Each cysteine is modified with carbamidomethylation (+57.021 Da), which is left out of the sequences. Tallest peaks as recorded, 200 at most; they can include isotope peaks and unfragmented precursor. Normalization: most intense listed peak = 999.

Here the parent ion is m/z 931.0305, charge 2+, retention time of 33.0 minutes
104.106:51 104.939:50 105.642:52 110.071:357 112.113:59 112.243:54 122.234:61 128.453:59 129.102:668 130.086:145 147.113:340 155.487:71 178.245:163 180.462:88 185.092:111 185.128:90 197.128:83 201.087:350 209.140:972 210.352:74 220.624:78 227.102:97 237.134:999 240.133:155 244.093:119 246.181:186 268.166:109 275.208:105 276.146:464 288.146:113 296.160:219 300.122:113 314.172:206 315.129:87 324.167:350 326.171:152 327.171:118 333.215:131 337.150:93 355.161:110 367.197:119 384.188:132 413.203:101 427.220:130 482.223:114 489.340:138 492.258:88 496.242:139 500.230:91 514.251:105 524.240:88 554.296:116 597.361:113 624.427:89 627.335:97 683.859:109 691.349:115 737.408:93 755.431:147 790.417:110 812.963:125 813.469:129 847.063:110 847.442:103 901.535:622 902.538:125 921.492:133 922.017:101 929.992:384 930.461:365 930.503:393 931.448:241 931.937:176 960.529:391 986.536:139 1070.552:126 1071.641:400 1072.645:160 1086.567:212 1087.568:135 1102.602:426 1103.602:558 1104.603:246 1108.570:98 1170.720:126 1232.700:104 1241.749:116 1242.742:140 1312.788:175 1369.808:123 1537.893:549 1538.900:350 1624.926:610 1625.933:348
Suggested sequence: HVSPAGAAVGLPLSDTLKK
Probability: 0.99
Modifications: none | Elemental formula: C83H141N23O25 | Monoisotopic mass: 1860.0469 Da | Mass error: -0.2 ppm | Backbone bonds with an ion: 12 of 18 | Measured neutral mass: 1860.046 Da | Residues whose order the peaks leave open: H1-V2, P4-A5, P12-D15, T16-L17
Fragment matches: 147.113 y1, 275.208 y2, 489.340 y4, 901.535 y8, 1071.641 y10, 1170.720 y11, 1241.749 y12, 1312.788 y13, 1369.808 y14, 1537.893 y16, 1624.926 y17, 812.963 y17^2, 237.134 b2, 324.167 b3, 492.258 b5, 691.349 b8, 790.417 b9, 847.442 b10, 960.529 b11, 129.102 y1-H2O, 130.086 y1-NH3, 209.140 a2, 922.017 precursor-H2O^2, 185.092 int(SP), 268.166 int(GLP), 413.203 int(PLSD), 514.251 int(PLSDT), 627.335 int(PLSDTL), 110.071 imm. H, 813.469 y17^2+i, 902.538 y8+i, 1072.645 y10+i, 1242.742 y12+i, 1538.900 y16+i, 1625.933 y17+i

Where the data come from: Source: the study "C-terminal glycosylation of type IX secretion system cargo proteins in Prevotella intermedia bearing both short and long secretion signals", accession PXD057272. The analysed material came from Prevotella intermedia ATCC 25611 = DSM 20706. Experimental condition: strain: ATCC 25611; medium: brain-heart infusion and tryptic soy broth with hemin, vitamin K and cysteine; time: 24 h growth. Digest: trypsin. The instrument was Orbitrap Fusion Lumos.